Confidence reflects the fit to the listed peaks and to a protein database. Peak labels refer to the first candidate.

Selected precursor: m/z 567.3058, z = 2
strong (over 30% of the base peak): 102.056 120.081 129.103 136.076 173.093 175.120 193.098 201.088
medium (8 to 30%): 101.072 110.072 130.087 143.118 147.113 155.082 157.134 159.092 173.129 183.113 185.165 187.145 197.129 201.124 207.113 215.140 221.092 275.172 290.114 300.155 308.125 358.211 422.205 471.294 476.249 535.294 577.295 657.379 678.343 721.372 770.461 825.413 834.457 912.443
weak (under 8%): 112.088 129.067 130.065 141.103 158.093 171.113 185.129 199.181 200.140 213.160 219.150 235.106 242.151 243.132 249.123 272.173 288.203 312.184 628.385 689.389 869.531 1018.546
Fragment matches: 147.113 = y1, 275.172 = y3, 422.205 = y4, 535.294 = y5, 721.372 = y6, 834.457 = y7, 201.088 = b2, 300.155 = b3, 129.103 = y1-H2O, 130.087 = y1-NH3, 200.140 = y2-H2O, 201.124 = y2-NH3, 358.211 = y4-CH4SO, 471.294 = y5-CH4SO, 770.461 = y7-CH4SO, 869.531 = y8-CH4SO, 173.093 = a2, 102.056 = imm(E), 159.092 = imm(W)
Top hit: AEVLWLM(+15.99)GAK
Confidence in the match: secure, 99%
Also possible: none close
PTMs: oxidation on M7; Monoisotopic mass: 1132.5951 Da; Backbone bonds with an ion: 7 of 9; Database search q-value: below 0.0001; Observed mass: 1132.597 Da; Order taken from the database: A1-E2, G8-A9

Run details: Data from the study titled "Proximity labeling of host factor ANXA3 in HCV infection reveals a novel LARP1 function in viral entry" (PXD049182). The study looks for host proteins near annexin A3 (ANXA3) in hepatitis C virus-infected hepatoma cells, using BioID2 proximity labeling with SILAC quantification. ANXA3-BioID2 or BioID2-only cells, HCV-infected or uninfected, were biotin-labeled. Conditions of this sample: organism: Homo sapiens; hepatitis C virus; strain: Huh7.5; material: cell lysate streptavidin pull-down; extract: biotinylated proteins, streptavidin enrichment, in-gel trypsin digest. enzyme=trypsin. The peptide ions were fragmented by HCD; the mass spectrometer was Q Exactive.